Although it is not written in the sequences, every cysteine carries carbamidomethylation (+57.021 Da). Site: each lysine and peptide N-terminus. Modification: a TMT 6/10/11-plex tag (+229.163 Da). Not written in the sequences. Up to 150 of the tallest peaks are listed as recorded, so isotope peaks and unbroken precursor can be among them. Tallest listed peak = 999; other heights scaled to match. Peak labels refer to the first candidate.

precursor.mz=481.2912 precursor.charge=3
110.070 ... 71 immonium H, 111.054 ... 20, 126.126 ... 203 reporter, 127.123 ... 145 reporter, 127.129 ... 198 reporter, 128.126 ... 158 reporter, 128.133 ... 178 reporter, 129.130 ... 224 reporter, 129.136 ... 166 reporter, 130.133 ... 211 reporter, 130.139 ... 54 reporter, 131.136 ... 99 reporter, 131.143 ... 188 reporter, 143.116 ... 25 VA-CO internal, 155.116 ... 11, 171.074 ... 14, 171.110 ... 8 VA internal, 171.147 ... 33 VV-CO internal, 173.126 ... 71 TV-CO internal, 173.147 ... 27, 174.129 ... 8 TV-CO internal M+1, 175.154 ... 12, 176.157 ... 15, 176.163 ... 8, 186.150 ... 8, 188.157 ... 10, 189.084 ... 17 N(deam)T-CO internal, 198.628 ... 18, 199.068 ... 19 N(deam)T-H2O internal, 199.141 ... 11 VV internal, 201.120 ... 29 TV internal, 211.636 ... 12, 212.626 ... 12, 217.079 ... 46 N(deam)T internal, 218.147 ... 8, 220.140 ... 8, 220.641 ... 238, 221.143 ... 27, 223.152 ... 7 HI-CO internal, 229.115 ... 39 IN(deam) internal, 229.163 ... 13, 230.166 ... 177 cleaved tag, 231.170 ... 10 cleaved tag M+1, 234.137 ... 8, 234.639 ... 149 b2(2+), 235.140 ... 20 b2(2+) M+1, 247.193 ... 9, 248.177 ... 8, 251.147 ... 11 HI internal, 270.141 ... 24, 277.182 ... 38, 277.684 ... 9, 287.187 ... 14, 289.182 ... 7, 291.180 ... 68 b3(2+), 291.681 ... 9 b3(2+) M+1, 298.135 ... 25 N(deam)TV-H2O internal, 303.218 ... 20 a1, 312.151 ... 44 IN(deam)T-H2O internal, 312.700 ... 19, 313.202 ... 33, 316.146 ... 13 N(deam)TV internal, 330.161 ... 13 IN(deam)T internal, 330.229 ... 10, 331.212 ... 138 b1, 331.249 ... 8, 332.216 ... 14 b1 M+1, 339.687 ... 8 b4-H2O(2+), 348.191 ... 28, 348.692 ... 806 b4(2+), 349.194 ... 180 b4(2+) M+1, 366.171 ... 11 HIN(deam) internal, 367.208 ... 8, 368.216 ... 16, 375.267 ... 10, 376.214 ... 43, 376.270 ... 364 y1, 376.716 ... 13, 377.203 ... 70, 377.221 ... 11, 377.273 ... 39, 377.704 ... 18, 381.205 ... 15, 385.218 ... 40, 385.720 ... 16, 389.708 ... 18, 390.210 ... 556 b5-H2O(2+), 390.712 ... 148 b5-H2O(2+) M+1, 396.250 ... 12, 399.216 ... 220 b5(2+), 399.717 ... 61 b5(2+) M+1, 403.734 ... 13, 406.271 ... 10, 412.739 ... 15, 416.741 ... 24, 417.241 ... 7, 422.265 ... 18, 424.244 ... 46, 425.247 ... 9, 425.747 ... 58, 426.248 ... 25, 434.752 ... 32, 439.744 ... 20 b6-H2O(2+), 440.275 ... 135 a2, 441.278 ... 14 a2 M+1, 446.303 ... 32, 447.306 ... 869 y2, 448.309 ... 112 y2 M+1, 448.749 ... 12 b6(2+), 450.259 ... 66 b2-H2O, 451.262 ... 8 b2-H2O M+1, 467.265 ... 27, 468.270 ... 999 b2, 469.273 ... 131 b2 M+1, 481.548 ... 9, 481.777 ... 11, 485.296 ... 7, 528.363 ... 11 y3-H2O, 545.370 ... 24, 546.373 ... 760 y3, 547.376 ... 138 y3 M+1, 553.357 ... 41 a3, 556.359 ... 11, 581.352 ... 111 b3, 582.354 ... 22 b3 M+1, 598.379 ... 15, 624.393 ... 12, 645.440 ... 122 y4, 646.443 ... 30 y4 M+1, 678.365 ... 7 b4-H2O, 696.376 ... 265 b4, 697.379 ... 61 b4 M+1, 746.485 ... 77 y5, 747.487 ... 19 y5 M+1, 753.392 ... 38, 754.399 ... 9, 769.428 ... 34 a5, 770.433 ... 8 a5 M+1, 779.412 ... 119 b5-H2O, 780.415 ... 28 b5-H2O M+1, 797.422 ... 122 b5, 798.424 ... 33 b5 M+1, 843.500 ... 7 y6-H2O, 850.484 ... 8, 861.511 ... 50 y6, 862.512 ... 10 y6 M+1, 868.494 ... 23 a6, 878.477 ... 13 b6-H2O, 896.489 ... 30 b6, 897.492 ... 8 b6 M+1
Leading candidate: THIN(deam)TVVAK
Confidence: 0.99
Mods: deamidation on N4 | Matched intensity: 87% | Backbone bonds with an ion: 8 of 8 | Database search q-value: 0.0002 | Source protein: Reticulon-1 (Rtn1, Q8K0T0) | Position in protein: 759-767 | Organism: Mus musculus | Stretches of unproven order: none

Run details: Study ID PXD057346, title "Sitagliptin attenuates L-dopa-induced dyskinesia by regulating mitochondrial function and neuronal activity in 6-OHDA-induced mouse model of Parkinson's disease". The origin of the sample is Mus musculus. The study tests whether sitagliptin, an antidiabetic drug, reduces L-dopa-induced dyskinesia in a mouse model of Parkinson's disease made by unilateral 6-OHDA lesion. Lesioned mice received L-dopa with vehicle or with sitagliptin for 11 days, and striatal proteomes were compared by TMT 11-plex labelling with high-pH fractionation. Sample conditions: run type: fraction series; material: striatum; mixed conditions: vehicle + L-dopa and sitagliptin + L-dopa; fraction: fraction 01. Protease for the digest: trypsin. Recorded with HCD fragmentation (instrument: Orbitrap Exploris 240).